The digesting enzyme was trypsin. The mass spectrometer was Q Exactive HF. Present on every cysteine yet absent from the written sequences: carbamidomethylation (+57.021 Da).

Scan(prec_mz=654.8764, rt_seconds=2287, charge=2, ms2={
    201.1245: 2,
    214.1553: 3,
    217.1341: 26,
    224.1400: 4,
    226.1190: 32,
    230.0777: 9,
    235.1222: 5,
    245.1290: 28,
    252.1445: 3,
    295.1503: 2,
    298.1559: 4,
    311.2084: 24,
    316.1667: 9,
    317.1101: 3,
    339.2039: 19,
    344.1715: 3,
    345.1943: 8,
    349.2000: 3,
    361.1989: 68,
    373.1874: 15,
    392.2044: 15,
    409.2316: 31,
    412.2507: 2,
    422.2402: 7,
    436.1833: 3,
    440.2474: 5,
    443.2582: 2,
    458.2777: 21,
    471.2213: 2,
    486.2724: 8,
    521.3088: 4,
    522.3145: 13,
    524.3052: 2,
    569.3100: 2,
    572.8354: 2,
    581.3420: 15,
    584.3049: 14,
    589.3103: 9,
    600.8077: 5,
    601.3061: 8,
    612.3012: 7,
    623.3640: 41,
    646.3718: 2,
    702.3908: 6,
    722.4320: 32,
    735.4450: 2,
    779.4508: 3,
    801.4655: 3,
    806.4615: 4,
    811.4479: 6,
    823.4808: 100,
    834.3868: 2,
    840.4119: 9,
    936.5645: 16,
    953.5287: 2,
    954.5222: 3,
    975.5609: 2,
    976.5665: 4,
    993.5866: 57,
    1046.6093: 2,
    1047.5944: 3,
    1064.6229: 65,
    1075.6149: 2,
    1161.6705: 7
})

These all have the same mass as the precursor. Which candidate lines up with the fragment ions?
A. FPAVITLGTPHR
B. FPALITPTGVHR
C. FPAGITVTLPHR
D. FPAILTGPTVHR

Answer: C
Matched b and y ion counts: 7 for A, 7 for B, 14 for C and 6 for D.

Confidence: confident, 99%
Peak annotations: 409.23 is y3, 522.31 is y4, 623.36 is y5, 722.43 is y6, 823.48 is y7, 936.56 is y8, 993.59 is y9, 1064.62 is y10, 1161.67 is y11, 581.34 is y11^2+, 245.13 is b2, 316.17 is b3, 373.19 is b4, 486.27 is b5, 295.15 is y2-17, 392.20 is y3-17, 806.46 is y7-17, 976.57 is y9-17, 1046.61 is y10-18, 1047.59 is y10-17, 524.31 is y10-17^2+, 298.16 is b3-18, 569.31 is b6-18, 217.13 is a2, 345.19 is a4, 458.28 is a5, 201.12 is int TV, 226.12 is int PAG, 339.20 is int PAGI